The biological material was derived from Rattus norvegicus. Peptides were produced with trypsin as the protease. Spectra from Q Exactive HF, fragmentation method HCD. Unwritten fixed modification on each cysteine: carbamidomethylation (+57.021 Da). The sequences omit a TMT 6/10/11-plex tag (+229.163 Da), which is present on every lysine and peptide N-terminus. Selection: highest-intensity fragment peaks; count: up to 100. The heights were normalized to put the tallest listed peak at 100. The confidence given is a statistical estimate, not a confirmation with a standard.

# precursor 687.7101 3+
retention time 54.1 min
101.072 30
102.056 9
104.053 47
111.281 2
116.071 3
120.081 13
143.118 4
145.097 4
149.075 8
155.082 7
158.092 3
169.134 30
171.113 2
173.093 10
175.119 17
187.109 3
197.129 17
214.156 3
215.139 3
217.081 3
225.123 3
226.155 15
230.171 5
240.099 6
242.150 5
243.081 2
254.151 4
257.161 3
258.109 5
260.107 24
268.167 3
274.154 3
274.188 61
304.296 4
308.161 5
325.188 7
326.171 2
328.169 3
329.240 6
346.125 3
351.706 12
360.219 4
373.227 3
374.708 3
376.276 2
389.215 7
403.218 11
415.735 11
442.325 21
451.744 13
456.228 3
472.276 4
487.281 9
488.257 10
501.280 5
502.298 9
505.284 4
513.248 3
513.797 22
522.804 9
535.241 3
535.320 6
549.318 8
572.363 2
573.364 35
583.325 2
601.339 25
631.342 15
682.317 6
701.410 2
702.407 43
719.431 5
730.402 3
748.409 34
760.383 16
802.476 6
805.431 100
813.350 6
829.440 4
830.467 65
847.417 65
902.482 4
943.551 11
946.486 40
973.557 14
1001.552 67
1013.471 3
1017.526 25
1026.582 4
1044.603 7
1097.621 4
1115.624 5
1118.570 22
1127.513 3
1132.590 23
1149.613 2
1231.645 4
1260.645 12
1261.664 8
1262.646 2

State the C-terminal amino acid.
It is arginine (R).

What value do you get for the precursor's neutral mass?
First m/z − 1.00728, then × 3: 2060.108 Da.

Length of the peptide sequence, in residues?
Peptide length = 16 residues.

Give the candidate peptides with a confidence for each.
* VLMEQLTAVSEELDVR 99%

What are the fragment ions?
175.119 = y(1) +R, 274.188 = y(2) +V, 389.215 = y(3) +D, 502.298 = y(4) +L, 631.342 = y(5) +E, 760.383 = y(6) +E, 847.417 = y(7) +S, 946.486 = y(8) +V, 1017.526 = y(9) +A, 1118.570 = y(10) +T, 1231.645 = y(11) +L, 329.240 = b(1) +V, 442.325 = b(2) +L, 573.364 = b(3) +M, 702.407 = b(4) +E, 830.467 = b(5) +Q, 943.551 = b(6) +L, 1044.603 = b(7) +T, 158.092 = y(1)-NH3, 257.161 = y(2)-NH3, 1026.582 = b(7)-H2O, 1097.621 = b(8)-H2O, 802.476 = a(5), 143.118 = AV-CO internal, 145.097 = TA-CO internal, 155.082 = TA-H2O internal, 171.113 = AV internal, 173.093 = TA internal, 187.109 = VS internal, 197.129 = LT-H2O internal, 214.156 = QL-CO internal, 215.139 = LT internal, 217.081 = SE internal, 240.099 = EQ-H2O internal, 242.150 = QL internal, 258.109 = EQ internal, 346.125 = SEE internal, 101.072 = Q immonium, 102.056 = E immonium, 104.053 = M immonium, 230.171 = intact tag

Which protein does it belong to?
Unconventional myosin-Va (Myo5a, Q9QYF3), residues 1247 to 1262.

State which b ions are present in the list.
b1, b2, b3, b4, b5, b6 and b7.

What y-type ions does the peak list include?
y1, y2, y3, y4, y5, y6, y7, y8, y9, y10 and y11.

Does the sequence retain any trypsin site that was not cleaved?
None were missed.